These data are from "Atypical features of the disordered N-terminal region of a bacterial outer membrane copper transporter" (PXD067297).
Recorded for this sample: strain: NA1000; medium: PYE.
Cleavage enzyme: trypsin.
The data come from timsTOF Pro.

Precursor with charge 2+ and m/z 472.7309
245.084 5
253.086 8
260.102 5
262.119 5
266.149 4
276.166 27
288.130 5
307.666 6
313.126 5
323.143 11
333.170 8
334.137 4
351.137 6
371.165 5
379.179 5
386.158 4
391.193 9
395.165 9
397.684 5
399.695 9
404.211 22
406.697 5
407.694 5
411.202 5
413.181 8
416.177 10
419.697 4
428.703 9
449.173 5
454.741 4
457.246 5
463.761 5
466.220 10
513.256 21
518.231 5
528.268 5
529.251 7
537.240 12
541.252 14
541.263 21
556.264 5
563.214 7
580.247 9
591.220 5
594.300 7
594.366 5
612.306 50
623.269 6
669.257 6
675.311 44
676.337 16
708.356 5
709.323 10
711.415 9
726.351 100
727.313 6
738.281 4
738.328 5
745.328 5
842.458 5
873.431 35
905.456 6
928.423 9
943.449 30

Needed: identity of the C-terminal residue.
Lysine, i.e. K.

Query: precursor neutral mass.
That works out to 943.447 Da: (m/z − 1.00728) × 2.

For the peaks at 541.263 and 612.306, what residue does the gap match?
They sit 71.043 apart, and that matches alanine (A) (residue mass 71.037).

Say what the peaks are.
404.211 is y4; 541.263 is y5; 612.306 is y6; 726.351 is y7; 873.431 is y8; 541.252 is b5; 594.300 is y6-H2O; 708.356 is y7-H2O; 709.323 is y7-NH3; 428.703 is y8-NH3++; 513.256 is a5; 323.143 is internal NAH; 395.165 is internal HAAD

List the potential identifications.
AFNAHAADK - 99%

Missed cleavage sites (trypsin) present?
Count: 0.